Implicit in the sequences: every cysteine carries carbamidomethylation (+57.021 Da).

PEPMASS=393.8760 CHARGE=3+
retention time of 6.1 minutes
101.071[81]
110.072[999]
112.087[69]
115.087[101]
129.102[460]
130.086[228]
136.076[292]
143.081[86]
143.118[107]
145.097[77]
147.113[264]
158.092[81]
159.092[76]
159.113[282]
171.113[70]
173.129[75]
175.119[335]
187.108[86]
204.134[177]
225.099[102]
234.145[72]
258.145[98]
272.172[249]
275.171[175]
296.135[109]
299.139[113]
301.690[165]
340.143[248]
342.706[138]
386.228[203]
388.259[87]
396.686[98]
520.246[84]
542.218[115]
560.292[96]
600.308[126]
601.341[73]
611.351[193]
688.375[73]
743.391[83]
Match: HSTSEHLLAGK 99%
Elemental formula: C50H82N16O17; Intensity explained: 47%; Bonds covered: 7 of 10; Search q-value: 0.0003
What each peak is:
ion	m/z
imm. H	110.072
y1-H2O	129.102
y1-NH3	130.086
y1	147.113
y2-NH3	187.108
y2	204.134
b2	225.099
y3-NH3	258.145
y3	275.171
b6 2+	340.143
y4	388.259
b7 2+	396.686
b5	542.218

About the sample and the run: The sample derives from Chlamydomonas reinhardtii. Experimental condition: strain: 21gr (CC-1690, mt+); genotype: wild type; material: cilia. enzyme=trypsin. Fragmentation by HCD; spectra measured on Q Exactive HF.